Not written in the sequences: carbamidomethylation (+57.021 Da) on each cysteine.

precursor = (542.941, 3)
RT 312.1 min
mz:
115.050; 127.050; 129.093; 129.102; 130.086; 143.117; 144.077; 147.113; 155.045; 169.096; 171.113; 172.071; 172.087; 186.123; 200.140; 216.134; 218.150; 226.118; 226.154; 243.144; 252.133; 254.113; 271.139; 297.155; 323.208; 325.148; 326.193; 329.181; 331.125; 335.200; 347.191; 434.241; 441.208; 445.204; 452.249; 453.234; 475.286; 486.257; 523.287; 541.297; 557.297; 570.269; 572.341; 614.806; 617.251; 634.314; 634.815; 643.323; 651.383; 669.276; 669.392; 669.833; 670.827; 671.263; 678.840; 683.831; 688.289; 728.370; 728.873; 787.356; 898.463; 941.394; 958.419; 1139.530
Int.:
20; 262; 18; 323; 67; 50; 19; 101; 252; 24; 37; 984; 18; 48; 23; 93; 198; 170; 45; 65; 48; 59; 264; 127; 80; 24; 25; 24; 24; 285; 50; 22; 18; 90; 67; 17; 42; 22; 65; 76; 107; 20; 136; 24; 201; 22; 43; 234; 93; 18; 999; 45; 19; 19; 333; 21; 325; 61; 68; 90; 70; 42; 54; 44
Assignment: GNVAGDSKNDPPKEAK
Probability correct: 99%
Matched intensity: 77%
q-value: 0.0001
Neutral mass: 1625.801 Da
Order taken from the database: G1-N2, S7-K8, N9-D10
Identified fragments: 129.102 is y1-H2O+, 130.086 is y1-NH3+, 143.117 is int(VA-CO), 144.077 is a2+, 147.113 is y1+, 155.045 is b2-NH3+, 171.113 is int(VA), 172.071 is b2+, 200.140 is y2-H2O+, 216.134 is int(SK), 218.150 is y2+, 226.154 is int(PK), 243.144 is a3+, 254.113 is b3-NH3+, 271.139 is b3+, 323.208 is int(PPK), 325.148 is b4-NH3+, 326.193 is y6-H2O++, 329.181 is y3-H2O+, 331.125 is int(AGDS), 335.200 is y6++, 347.191 is y3+, 445.204 is int(DSKN), 452.249 is int(PPKE), 475.286 is y4+, 523.287 is int(PPKEA), 557.297 is y10++, 572.341 is y5+, 614.806 is y11++, 634.314 is y12-H2O++, 643.323 is y12++, 651.383 is y6-H2O+, 669.392 is y6+, 669.833 is y13-H2O++, 678.840 is y13++, 728.370 is y14++, 728.873 is y14++ isotope, 898.463 is y8+, 941.394 is b10-NH3+, 958.419 is b10+

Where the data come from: The sample was obtained from Trichoplax sp. H2. Sample details: material: whole animals. The proteins underwent trypsin digestion. Instrument: Q Exactive, HCD.